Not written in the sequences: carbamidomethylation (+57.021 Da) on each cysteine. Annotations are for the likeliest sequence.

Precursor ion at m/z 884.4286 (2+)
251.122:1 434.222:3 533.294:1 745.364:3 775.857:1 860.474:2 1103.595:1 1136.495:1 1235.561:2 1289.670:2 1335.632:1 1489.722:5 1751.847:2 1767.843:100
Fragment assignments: 434.222: y4 | 533.294: y5 +V | 860.474: y8 +EVV | 1103.595: y10 +DK | 1289.670: y12 +GE | 1136.495: b10 | 1235.561: b11 +V | 775.857: b14^2 +VTD | 251.122: a2 | 1767.843: prec
Hits:
#1 MFAEGEDKEVVVTDAK, 0.99
Elemental formula: C76H122N18O28S | Intensity explained: 92% | Backbone bonds with an ion: 7 of 15 | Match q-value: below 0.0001

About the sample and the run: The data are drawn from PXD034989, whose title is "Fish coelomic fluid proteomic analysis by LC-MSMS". Protease used: trypsin. Spectra were acquired on timsTOF Pro.